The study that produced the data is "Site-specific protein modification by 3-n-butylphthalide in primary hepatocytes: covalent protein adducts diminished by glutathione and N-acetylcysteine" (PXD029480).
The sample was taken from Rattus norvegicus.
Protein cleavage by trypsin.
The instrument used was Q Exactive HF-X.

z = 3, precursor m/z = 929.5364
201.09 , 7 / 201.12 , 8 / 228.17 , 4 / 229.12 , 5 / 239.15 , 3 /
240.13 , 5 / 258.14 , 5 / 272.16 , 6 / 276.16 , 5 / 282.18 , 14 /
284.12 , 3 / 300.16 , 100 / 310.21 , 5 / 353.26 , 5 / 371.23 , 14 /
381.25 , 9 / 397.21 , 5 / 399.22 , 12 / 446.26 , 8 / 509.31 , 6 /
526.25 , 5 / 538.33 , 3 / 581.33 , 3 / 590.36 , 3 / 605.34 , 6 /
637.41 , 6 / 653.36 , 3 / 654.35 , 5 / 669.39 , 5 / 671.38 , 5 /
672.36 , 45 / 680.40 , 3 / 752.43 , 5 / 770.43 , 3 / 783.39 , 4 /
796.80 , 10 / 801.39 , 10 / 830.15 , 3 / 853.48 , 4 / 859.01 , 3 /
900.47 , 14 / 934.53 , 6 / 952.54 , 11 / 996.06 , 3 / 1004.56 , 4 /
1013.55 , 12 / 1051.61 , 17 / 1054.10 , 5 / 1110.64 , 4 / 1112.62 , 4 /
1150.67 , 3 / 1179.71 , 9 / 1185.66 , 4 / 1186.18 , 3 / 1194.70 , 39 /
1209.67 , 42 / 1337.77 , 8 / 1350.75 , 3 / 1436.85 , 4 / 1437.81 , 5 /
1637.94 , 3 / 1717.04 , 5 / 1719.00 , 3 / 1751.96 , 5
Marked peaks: int VK (228.17); int EV (229.12); y2-H2O+ (258.14); a3+ (272.16); y2+ (276.16); int PAL (282.18); b3+ (300.16); int PVI (310.21); y3-H2O+ (371.23); int VPAL (381.25); int AEVP (397.21); b4+ (399.22); y4+ (446.26); b10-H2O++ (509.31); int PEGIE (526.25); y11++ (605.34); y6-H2O+ (654.35); y12++ (669.39); y6+ (672.36); b7+ (680.40); y7-H2O+ (783.39); y7+ (801.39); y8+ (900.47); y18-NH3++ (996.06); y18++ (1004.56); y9+ (1013.55); y19++ (1054.10); y20++ (1110.64); y10+ (1112.62); y22-NH3++ (1186.18); y22++ (1194.70); y11+ (1209.67); y12+ (1337.77); b13+ (1350.75); y13+ (1436.85); y16+ (1751.96)
Proposed sequence: VAEVPALVQKDTVVKPVIVEPEGIEK
Confidence in the match: 99%
Alternative assignments: -
Modified residues: none
Bonds covered: 16 of 25
Precursor neutral mass: 2785.587 Da
Order not fixed by the main ion series: V1-E3, P5-A6, Q9-K10, D11-V13, P21-E22, G23-I24, E25-K26